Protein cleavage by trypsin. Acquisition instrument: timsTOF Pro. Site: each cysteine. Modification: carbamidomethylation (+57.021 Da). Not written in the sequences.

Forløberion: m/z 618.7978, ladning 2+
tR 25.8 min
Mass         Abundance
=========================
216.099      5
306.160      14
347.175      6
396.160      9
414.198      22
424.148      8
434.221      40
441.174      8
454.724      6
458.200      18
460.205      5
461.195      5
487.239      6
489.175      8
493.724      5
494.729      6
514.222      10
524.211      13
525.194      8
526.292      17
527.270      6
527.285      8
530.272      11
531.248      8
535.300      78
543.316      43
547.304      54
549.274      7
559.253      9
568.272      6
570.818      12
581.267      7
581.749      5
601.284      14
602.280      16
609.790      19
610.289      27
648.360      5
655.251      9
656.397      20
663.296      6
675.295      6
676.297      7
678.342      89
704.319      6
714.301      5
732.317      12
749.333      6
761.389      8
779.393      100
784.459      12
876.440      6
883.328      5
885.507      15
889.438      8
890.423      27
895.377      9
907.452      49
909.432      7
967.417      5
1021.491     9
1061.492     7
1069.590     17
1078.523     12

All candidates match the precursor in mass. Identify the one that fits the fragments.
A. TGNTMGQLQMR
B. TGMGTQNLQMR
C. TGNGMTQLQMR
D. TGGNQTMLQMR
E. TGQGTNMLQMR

Chosen: D (TGGNQTMLQMR). Count of matched b and y ions: 5 for A, 5 for B, 6 for C, 12 for D and 7 for E.

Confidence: confident, 99%
Fragment ions: b3 = 216.099, y2 = 306.160, y3 = 434.221, b5-17 = 441.174, b5 = 458.200, y4-17 = 530.272, y9-17^2+ = 531.248, y4 = 547.304, b6 = 559.253, y10^2+ = 568.272, prec-18^2+ = 609.790, prec-17^2+ = 610.289, y5 = 678.342, y6-18 = 761.389, y6 = 779.393, y7-18 = 889.438, y7-17 = 890.423, y7 = 907.452, y8 = 1021.491, y9-17 = 1061.492, y9 = 1078.523